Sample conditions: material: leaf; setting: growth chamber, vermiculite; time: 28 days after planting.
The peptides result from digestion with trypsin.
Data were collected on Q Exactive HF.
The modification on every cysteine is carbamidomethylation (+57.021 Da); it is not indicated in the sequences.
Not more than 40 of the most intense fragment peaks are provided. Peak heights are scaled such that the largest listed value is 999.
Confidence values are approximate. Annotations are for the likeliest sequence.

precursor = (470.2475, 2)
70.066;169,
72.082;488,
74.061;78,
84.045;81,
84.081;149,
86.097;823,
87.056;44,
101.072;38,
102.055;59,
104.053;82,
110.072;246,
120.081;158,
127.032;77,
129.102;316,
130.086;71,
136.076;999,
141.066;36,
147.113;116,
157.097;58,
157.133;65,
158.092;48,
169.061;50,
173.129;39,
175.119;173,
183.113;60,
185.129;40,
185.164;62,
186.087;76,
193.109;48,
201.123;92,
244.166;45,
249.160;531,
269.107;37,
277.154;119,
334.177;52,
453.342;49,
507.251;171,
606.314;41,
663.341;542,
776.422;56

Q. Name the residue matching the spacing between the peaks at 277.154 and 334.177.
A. Peak-to-peak difference 57.023; matches glycine (G), residue mass 57.021.

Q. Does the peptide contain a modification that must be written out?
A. No, none.

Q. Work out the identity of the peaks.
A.
m/z 136.076: imm(Y)
m/z 86.097: imm(L/I)
m/z 663.341: y7
m/z 249.160: a2
m/z 72.082: imm(V)
m/z 129.102: int(GV-CO)
m/z 175.119: y1
m/z 507.251: y5
m/z 277.154: b2
m/z 157.097: int(GV)
m/z 776.422: y8
m/z 334.177: b3
m/z 158.092: y1-NH3
m/z 606.314: y6

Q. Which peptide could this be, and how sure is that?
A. YLGVSSSAR - 99%

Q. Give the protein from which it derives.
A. cysteine desulfurase (LOC100500160, A0A368UHM9), residues 430 to 438 (shared; other genes: 2).

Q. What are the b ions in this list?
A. b2 and b3.

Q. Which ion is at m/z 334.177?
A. The peak at m/z 334.177 is the ion b3, which here means the first 3 residues (YLG), charge 1+.

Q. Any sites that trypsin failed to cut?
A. No.